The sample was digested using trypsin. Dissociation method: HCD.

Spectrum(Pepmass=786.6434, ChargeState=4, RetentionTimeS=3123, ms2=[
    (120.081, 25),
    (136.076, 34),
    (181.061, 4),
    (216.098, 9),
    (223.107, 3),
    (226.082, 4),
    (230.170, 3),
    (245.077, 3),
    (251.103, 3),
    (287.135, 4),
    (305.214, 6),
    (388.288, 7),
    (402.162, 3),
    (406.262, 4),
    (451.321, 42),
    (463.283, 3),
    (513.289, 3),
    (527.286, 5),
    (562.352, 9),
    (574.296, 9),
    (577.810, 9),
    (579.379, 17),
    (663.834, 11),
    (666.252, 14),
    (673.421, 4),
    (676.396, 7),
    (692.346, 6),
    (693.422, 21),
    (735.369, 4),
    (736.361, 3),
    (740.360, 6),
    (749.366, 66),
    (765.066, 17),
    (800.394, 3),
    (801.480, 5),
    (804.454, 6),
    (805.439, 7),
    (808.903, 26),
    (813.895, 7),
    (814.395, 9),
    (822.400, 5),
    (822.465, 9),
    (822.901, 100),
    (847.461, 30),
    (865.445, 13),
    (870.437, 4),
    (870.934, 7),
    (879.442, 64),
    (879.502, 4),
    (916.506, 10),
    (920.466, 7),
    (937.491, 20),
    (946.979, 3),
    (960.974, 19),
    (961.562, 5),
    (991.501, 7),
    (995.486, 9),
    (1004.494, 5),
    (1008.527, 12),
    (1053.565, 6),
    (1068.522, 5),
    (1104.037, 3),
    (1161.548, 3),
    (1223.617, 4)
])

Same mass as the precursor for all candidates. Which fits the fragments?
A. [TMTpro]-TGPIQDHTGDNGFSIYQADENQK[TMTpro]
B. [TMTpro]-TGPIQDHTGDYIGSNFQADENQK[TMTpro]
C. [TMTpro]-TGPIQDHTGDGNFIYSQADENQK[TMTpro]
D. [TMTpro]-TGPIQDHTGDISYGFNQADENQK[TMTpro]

Best fit: C
Match counts for b and y ions: 22 for A, 20 for B, 26 for C and 20 for D.

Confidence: confident, 99%
Interpreted peaks:
451.321 → y1
579.379 → y2
693.422 → y3
822.465 → y4
937.491 → y5
1008.527 → y6
1223.617 → y8
995.486 → y15^2
406.262 → b1
463.283 → b2
673.421 → b4
801.480 → b5
916.506 → b6
1053.565 → b7
527.286 → b7^2
577.810 → b8^2
663.834 → b10^2
692.346 → b11^2
749.366 → b12^2
822.901 → b13^2
879.442 → b14^2
960.974 → b15^2
1004.494 → b16^2
1068.522 → b17^2
1104.037 → b18^2
1161.548 → b19^2
562.352 → y2-NH3
676.396 → y3-NH3
804.454 → y4-H2O
805.439 → y4-NH3
920.466 → y5-NH3
991.501 → y6-NH3
740.360 → b12-H2O^2
813.895 → b13-H2O^2
814.395 → b13-NH3^2
870.437 → b14-H2O^2
870.934 → b14-NH3^2
216.098 → internal-SQ
223.107 → internal-YS-CO
245.077 → internal-DE
251.103 → internal-YS
287.135 → internal-SQA
402.162 → internal-SQAD
120.081 → immonium F
136.076 → immonium Y
305.214 → whole tag